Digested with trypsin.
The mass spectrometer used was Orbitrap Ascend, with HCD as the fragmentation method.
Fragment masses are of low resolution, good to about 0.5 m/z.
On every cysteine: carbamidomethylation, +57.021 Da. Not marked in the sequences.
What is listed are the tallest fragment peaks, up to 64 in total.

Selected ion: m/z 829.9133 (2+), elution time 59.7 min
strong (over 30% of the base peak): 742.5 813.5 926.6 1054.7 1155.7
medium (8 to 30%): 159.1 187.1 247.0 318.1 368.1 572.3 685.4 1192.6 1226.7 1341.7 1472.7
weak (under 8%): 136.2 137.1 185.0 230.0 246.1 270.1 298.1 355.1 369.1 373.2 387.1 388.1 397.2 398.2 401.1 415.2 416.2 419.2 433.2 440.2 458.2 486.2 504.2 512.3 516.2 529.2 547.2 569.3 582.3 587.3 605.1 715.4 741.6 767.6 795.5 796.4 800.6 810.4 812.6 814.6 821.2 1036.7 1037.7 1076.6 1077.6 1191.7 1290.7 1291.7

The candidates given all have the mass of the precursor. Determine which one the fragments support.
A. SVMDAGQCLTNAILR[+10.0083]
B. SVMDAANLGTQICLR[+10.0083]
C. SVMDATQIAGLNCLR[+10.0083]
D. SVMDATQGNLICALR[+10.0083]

SVMDATQIAGLNCLR[+10.0083] (C).

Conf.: 0.99
Fragment assignments: 185.0 (y_1+); 298.1 (y_2+); 458.2 (y_3+); 572.3 (y_4+); 685.4 (y_5+); 742.5 (y_6+); 813.5 (y_7+); 926.6 (y_8+); 1054.7 (y_9+); 1155.7 (y_10+); 1226.7 (y_11+); 1341.7 (y_12+); 1472.7 (y_13+); 187.1 (b_2+); 318.1 (b_3+); 433.2 (b_4+); 504.2 (b_5+); 440.2 (y_3-H2O+); 795.5 (y_7-H2O+); 1037.7 (y_9-NH3+); 415.2 (b_4-H2O+); 486.2 (b_5-H2O+); 587.3 (b_6-H2O+); 715.4 (b_7-H2O+); 159.1 (a_2+); 814.6 (y_7+ M+1)